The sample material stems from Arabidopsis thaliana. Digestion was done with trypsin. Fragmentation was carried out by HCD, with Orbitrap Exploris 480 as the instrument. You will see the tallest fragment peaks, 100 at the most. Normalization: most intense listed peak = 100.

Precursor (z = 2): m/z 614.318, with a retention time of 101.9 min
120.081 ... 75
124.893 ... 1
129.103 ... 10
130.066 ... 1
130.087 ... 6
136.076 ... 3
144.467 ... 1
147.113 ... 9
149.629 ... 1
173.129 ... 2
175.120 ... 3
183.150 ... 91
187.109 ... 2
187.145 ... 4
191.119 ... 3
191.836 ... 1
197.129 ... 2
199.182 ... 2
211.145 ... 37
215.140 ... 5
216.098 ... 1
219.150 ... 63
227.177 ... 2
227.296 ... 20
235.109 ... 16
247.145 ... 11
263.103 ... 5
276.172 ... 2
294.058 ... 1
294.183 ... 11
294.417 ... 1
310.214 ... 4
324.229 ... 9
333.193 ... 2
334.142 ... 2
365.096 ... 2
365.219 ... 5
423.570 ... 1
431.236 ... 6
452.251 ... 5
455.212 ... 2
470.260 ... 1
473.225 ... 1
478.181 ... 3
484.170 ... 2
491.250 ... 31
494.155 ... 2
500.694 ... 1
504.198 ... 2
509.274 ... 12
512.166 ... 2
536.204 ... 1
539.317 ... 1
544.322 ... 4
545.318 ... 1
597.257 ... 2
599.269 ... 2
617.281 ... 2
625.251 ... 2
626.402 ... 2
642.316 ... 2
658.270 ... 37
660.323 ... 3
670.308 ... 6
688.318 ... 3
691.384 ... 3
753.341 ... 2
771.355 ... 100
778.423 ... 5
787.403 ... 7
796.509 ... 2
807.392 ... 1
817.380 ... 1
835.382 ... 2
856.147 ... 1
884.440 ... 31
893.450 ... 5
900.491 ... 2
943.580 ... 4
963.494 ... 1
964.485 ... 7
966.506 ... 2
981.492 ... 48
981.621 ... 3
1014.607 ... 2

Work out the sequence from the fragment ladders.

The precursor has m/z 614.318 and charge 2+, which gives a neutral mass of 1226.621 Da.

The y-ion series, read from the C-terminus, with a start of 19.018 (water plus a proton):
y1 147.113: +128.095 = K
y2 294.183: +147.070 = F
y3 365.219: +71.036 = A
y4 452.251: +87.032 = S
y5 509.274: +57.023 = G
y6 658.270: +148.996 = C(+45.99)
y7 771.355: +113.085 = L/I
y8 884.440: +113.085 = L/I
y9 981.492: +97.052 = P
Spacing between the final y ion and MH+: 246.14 = a gap that may be F + V (this step gives no order)

Putting the steps together: <gap 246.14>PLLC(mmts)GSAFK. This is not a full sequence. L = Leu or Ile.

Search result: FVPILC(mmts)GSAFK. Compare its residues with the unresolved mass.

Gap 246.14 -> FV (246.137)
Whole peptide: calculated 1226.619 Da, measured 1226.621.

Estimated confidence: 99%
Explained peaks:
| m/z | ion |
|---|---|
| 120.081 | imm(F) |
| 129.103 | y1-H2O |
| 130.087 | y1-NH3 |
| 147.113 | y1 |
| 183.150 | int(PI-CO) |
| 197.129 | int(VP) |
| 199.182 | int(IL-CO) |
| 211.145 | int(PI) |
| 216.098 | int(GSA) |
| 219.150 | a2 |
| 227.177 | int(IL) |
| 247.145 | b2 |
| 276.172 | y2-H2O |
| 294.058 | int(C(mmts)GS) |
| 294.183 | y2 |
| 310.214 | int(VPI) |
| 324.229 | int(PIL) |
| 365.096 | int(C(mmts)GSA) |
| 365.219 | y3 |
| 452.251 | y4 |
| 473.225 | int(PILC(mmts)) |
| 491.250 | y9²⁺ |
| 509.274 | y5 |
| 617.281 | int(PILC(mmts)GS) |
| 658.270 | y6 |
| 753.341 | y7-H2O |
| 771.355 | y7 |
| 884.440 | y8 |
| 981.492 | y9 |